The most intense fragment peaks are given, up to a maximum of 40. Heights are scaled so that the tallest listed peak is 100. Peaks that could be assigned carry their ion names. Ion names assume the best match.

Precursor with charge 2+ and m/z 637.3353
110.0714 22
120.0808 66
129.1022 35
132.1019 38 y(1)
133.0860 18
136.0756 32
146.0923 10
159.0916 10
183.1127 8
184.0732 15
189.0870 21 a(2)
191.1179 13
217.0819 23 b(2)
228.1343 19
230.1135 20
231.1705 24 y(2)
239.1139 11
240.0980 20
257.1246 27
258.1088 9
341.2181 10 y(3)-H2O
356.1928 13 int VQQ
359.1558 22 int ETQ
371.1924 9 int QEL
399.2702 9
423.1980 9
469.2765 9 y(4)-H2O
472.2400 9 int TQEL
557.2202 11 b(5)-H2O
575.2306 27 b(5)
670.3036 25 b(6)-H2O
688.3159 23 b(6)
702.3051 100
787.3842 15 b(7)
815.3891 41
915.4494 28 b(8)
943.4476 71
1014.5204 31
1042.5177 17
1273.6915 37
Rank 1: SETQELVQQVL
Chance of being right: 99%
PTMs: none; Error: -0.1 ppm; Share of listed intensity explained: 32%; Cleavages seen: 7 of 10; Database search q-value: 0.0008; Protein match: AP-2 complex subunit beta (AP2B1, P63010); Residues: 497-507

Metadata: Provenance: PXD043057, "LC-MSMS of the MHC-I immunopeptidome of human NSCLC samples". The biological source of the sample is Homo sapiens. Frozen tumor tissue homogenized in CHAPS lysis buffer; MHC I complexes immunoprecipitated with W6/32 antibody beads, acid-eluted, peptides desalted on C18 stage tips; label-free nanoLC-MS/MS (C18, positive mode) on Q Exactive HF or Orbitrap Exploris 480. Conditions of this sample: material: lung tumor tissue; clinical group: non-small cell lung carcinoma; extract: MHC class I immunoprecipitation (W6/32), eluted peptides. A protease was not used on the sample before the peptides were measured.